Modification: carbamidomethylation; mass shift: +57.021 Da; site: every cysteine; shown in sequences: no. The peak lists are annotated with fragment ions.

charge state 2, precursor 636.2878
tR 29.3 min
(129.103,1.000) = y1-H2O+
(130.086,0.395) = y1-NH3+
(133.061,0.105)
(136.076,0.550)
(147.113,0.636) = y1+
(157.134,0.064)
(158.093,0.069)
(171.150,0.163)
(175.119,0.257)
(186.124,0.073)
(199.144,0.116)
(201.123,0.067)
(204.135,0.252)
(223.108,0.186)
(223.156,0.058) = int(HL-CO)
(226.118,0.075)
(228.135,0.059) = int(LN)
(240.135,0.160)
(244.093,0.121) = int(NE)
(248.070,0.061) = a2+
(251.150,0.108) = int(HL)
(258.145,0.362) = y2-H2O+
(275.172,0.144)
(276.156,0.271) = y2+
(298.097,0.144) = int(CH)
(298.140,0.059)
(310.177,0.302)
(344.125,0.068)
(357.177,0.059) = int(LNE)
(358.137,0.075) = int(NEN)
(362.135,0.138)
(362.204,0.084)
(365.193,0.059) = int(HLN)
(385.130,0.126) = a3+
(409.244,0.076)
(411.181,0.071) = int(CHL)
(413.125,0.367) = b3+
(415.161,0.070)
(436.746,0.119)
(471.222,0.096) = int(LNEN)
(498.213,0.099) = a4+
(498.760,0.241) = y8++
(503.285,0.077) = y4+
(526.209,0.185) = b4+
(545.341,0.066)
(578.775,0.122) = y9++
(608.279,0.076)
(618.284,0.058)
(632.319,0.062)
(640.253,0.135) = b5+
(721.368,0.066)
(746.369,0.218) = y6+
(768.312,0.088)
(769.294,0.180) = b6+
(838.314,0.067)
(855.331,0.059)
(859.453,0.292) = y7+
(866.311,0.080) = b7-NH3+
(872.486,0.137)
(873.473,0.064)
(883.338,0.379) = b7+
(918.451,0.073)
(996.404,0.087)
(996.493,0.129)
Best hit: N[Deamidated]CHLNENIEK
Certainty: firm
Close rivals: -
Precursor error: -0.1 ppm; Intensity explained: 59%; Cleavages seen: 9 of 9; Measured neutral mass: 1270.561 Da; Stretches of unproven order: none

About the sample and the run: Sample origin: Homo sapiens. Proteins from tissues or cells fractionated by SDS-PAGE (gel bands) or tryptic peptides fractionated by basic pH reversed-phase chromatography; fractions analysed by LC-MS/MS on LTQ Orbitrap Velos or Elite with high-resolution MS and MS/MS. The peptides come from proteins digested with trypsin. Fragment ions were generated by HCD.